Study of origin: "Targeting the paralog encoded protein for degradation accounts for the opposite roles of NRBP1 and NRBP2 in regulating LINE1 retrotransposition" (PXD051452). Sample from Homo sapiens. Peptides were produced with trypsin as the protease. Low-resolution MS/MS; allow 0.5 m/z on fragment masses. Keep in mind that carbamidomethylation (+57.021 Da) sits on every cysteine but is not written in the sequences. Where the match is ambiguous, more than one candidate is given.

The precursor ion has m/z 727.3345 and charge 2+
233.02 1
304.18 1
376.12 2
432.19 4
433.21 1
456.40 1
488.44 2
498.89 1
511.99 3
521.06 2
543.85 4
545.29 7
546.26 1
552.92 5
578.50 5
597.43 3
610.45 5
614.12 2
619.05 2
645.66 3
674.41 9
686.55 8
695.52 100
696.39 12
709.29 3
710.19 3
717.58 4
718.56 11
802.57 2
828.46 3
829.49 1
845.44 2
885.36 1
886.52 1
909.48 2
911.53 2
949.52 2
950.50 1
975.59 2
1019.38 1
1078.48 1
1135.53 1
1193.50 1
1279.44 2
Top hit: [Delta:H(2)C(2)]-YADEM[Oxidation]KEIQER
Conf.: likely, 65%
Close rivals: other - long shot, 35%
Assigned peaks:
y2: 304.18
y3: 432.19
y4: 545.29
y5: 674.41
y6: 802.57
y9(2+): 597.43
prec-H2O(2+): 718.56
y3 iso1: 433.21
y4 iso1: 546.26